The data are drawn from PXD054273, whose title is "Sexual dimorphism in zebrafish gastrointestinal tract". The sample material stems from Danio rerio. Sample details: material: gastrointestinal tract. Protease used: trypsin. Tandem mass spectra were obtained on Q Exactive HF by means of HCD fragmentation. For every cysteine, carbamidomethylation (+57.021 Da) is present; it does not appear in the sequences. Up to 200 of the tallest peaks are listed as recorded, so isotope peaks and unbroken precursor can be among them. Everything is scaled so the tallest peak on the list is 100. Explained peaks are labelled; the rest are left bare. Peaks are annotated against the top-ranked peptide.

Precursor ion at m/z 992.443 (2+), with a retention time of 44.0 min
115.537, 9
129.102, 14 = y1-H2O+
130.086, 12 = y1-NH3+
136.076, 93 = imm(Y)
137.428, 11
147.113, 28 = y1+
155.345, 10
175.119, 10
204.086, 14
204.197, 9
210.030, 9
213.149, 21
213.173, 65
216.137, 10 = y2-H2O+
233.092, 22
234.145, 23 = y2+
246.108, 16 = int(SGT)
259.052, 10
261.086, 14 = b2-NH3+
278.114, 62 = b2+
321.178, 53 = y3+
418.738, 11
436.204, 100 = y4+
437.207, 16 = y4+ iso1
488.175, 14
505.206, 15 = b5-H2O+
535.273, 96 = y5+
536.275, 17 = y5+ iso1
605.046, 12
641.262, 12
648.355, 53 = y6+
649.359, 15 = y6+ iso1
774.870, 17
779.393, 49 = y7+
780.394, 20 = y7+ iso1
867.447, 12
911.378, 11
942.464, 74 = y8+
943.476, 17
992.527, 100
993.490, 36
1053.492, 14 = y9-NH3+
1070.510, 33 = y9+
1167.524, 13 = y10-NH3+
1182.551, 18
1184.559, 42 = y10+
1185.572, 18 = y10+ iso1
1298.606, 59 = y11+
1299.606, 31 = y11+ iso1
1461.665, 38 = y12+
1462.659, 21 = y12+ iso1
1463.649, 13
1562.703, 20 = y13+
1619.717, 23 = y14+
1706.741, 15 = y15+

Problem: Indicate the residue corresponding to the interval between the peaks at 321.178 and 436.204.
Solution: The gap equals 115.026 and corresponds to aspartate (D), which has a residue mass of 115.027.

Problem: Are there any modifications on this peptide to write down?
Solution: The answer is no.

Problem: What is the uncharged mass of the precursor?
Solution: (m/z − 1.00728) × 2 = 1982.871 Da.

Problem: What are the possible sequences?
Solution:
#1 YNSGTYNNQYMIVDSSK (prob. 0.99)

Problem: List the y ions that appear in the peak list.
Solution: y1, y2, y3, y4, y5, y6, y7, y8, y9, y10, y11, y12, y13, y14 and y15.